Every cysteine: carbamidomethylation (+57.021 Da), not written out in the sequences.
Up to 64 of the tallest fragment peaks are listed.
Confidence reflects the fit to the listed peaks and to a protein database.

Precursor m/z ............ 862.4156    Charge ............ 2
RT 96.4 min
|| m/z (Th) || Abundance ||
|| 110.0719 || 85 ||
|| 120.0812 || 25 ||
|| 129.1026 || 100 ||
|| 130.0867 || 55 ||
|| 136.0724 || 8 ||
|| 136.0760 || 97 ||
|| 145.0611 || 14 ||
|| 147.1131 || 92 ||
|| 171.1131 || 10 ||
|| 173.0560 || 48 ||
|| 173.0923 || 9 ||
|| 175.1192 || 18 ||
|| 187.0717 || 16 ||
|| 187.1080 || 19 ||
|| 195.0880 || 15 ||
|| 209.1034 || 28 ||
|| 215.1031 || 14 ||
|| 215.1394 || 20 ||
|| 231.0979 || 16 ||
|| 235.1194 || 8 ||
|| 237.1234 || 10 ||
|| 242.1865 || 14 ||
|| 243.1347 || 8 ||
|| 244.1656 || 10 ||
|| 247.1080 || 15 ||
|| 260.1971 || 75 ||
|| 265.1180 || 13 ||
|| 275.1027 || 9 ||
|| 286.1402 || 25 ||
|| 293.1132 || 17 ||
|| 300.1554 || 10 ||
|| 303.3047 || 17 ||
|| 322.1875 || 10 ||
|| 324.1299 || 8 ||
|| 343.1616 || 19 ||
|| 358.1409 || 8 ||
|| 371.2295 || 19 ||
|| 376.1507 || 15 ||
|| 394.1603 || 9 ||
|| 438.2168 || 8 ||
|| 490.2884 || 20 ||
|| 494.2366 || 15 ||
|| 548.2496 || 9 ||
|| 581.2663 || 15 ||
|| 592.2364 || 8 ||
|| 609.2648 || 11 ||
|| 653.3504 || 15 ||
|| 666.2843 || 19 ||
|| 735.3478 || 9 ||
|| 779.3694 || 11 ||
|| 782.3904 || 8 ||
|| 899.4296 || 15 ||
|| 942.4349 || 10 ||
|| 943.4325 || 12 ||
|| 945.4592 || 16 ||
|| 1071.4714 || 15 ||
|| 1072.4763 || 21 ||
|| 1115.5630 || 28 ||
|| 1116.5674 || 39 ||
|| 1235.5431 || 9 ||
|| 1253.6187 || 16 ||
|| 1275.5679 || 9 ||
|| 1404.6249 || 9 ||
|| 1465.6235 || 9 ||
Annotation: 147.1131: y1 | 260.1971: y2 | 490.2884: y4 | 653.3504: y5 | 782.3904: y6 | 945.4592: y7 | 1115.5630: y9 | 173.0560: b1 | 286.1402: b2 | 343.1616: b3 | 609.2648: b5 | 666.2843: b6 | 779.3694: b7 | 942.4349: b8 | 1071.4714: b9 | 129.1026: y1-H2O | 130.0867: y1-NH3 | 242.1865: y2-H2O | 371.2295: y3-H2O | 145.0611: a1 | 581.2663: a5 | 171.1131: int LG | 187.0717: int GE | 195.0880: int HG | 215.1394: int EL-CO | 231.0979: int TE | 237.1234: int YT-CO | 243.1347: int EL | 247.1080: int YT-H2O | 265.1180: int YT | 275.1027: int YE-H2O | 293.1132: int YE | 300.1554: int LGE | 324.1299: int GEH | 376.1507: int EYT-H2O | 394.1603: int EYT | 110.0719: immonium H | 136.0760: immonium Y
Putative peptide: [+43.0058]-ELGEHGLYEYTELK 0.90
Modifications: carbamylation on the N-terminus
Monoisotopic mass: 1722.8101 Da
Precursor error: +3.8 ppm
Bond coverage: 11 of 13

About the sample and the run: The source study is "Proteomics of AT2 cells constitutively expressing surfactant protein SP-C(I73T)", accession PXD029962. The sample was obtained from Mus musculus. Conditions of this sample: strain: C57BL/6J; material: isolated lung alveolar type 2 cells; genotype: Sftpc I73T knock-in with Emc3 deletion in AT2 cells (I73T/CreERT;Emc3 flox/flox). Cleavage enzyme: trypsin. Which instrument and fragmentation? Q Exactive HF and HCD.